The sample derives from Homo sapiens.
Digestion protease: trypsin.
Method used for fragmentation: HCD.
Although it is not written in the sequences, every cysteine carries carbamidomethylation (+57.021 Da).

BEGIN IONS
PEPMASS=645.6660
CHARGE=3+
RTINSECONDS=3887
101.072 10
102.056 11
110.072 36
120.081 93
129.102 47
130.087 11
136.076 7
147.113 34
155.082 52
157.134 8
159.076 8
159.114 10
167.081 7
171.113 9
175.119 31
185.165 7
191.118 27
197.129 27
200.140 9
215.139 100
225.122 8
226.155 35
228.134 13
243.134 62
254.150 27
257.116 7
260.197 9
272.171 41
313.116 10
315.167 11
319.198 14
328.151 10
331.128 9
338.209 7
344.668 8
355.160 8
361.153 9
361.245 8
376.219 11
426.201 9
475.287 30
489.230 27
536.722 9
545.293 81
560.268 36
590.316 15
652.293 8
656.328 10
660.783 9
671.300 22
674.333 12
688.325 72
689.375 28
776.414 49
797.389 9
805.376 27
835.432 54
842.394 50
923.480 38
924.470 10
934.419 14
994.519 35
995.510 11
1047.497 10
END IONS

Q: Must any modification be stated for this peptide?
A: Nope.

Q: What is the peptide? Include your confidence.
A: {"KDSSAAQPGVAFSVDNTIK": 0.99}

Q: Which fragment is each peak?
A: y1 147.113, y2 260.197, y3 361.245, y4 475.287, y5 590.316, y6 689.375, y7 776.414, y8 923.480, y9 994.519, b5 489.230, b6 560.268, b7 688.325, b7^2 344.668, b9 842.394, y1-H2O 129.102, y1-NH3 130.087, b7-NH3 671.300, internal-GVA 228.134, internal-PGV 254.150, internal-DNT-H2O 313.116, internal-DNT 331.128, imm Q 101.072, imm F 120.081

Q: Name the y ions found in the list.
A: y1, y2, y3, y4, y5, y6, y7, y8 and y9.

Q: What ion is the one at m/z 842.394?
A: m/z 842.394 is assigned as b9, that is, the first 9 residues (KDSSAAQPG), charge 1+.

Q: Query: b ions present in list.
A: b5, b6, b7 and b9.

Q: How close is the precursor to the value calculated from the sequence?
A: A theoretical m/z of 645.6654 puts the error at +0.9 ppm.